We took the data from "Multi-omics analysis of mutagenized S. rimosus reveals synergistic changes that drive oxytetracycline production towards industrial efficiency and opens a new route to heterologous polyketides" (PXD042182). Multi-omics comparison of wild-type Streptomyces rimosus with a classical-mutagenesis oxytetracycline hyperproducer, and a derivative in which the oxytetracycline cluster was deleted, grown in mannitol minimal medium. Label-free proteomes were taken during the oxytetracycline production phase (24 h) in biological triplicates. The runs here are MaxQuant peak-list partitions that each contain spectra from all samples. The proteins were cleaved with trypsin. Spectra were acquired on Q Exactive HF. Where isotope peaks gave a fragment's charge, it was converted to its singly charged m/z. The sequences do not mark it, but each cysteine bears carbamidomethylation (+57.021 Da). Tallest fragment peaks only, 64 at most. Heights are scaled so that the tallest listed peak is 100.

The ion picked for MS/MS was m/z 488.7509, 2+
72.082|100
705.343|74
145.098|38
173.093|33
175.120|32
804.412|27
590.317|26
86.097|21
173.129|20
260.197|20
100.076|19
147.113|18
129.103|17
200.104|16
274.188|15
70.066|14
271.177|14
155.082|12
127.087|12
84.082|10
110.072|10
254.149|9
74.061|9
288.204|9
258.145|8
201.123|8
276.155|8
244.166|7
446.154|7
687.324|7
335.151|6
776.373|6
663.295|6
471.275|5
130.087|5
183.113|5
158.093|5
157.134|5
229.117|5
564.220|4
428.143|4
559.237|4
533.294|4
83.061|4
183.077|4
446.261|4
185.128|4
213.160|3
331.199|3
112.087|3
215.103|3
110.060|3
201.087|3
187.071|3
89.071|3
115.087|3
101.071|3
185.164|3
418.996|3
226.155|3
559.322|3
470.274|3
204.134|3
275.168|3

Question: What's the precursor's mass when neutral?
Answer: Computed: 975.487 Da. Method: (m/z − 1.00728) × 2.

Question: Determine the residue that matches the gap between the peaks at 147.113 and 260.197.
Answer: The two peaks differ by 113.084; this matches leucine or isoleucine (L/I), residue mass 113.084.

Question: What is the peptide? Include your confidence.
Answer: ATVN(deam)GSGELK
Posterior probability: 0.99

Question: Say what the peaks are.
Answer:
147.113,y1
260.197,y2
446.261,y4
533.294,y5
590.317,y6
705.343,y7
804.412,y8
173.093,b2
129.103,y1-H2O
130.087,y1-NH3
258.145,y5-H2O^2
155.082,b2-H2O
254.149,b3-H2O
145.098,a2
244.166,a3
173.129,int TV-CO
183.113,int TV-H2O
187.071,int GE
201.123,int TV
215.103,int VN(deam)
72.082,Imm-V
74.061,Imm-T
84.082,Imm-K-NH3
86.097,Imm-L/I

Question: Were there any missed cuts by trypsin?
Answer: It has none.